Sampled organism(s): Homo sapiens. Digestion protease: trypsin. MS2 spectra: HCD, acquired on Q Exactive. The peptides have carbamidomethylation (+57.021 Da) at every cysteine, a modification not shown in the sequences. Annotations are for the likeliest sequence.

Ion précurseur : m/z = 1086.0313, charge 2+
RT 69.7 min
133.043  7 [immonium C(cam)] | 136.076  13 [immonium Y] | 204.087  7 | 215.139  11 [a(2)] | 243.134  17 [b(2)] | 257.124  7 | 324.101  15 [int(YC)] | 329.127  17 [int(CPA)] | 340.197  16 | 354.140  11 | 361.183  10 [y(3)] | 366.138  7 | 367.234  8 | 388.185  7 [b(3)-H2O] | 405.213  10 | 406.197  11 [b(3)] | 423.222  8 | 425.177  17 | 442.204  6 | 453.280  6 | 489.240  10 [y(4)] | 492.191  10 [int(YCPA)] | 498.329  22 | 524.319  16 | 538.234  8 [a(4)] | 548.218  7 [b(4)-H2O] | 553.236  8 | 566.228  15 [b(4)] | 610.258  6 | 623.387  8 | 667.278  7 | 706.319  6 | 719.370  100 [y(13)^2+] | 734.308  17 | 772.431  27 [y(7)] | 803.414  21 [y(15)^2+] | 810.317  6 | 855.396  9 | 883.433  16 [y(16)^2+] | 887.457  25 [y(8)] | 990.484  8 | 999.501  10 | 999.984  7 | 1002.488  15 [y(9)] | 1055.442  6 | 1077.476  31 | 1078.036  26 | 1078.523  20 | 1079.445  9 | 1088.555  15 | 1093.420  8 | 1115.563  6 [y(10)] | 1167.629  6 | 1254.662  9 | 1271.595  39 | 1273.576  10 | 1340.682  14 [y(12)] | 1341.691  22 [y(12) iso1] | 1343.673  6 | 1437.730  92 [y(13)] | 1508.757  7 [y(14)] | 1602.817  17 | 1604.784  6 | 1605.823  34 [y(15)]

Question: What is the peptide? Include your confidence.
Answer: EIYCPAPPQIDN(+0.98)GIIQGER
Match confidence: high

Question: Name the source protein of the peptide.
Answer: Complement decay-accelerating factor (CD55, P08174), residues 222 to 240.

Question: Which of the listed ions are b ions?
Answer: b2, b3 and b4.